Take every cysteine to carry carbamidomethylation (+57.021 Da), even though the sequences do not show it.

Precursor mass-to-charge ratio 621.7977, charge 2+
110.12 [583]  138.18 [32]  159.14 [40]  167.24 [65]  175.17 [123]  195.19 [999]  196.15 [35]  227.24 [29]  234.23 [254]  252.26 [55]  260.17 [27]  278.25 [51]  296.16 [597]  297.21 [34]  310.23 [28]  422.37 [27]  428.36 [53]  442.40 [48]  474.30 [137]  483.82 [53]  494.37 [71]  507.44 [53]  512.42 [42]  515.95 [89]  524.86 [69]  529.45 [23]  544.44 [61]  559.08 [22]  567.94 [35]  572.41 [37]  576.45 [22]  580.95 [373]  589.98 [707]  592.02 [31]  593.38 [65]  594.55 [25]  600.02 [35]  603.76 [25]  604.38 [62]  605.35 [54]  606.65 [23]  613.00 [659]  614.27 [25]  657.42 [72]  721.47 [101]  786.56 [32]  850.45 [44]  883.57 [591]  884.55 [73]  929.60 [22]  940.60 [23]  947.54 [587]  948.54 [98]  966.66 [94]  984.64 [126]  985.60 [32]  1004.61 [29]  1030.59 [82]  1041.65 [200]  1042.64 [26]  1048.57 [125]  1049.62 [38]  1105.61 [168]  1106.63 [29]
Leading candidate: HGTPEQSAM(ox)IR
P(correct): 99%
Molecular formula: C50H83N17O18S | Calculated mass: 1241.5823 Da | Error: -1.1 ppm | Explained intensity: 49% | Backbone bonds with an ion: 7 of 10 | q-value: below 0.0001
Interpreted peaks:
- y1, 175.17
- y5, 593.38
- y6, 721.47
- y7, 850.45
- y8, 947.54
- y8++, 474.30
- y9, 1048.57
- y9++, 524.86
- y10, 1105.61
- b2, 195.19
- b3, 296.16
- y8-H2O, 929.60
- y9-H2O, 1030.59
- y9-H2O++, 515.95
- b3-H2O, 278.25
- a2, 167.24
- precursor-H2O++, 613.00
- y5 isotope, 594.55
- y8 isotope, 948.54
- y9 isotope, 1049.62
- y10 isotope, 1106.63

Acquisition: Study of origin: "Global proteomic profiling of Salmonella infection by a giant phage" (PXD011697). Proteins were cut into peptides with trypsin. Mass spectrometer used: Orbitrap Fusion Lumos. Fragment masses are of low resolution, good to about 0.5 m/z.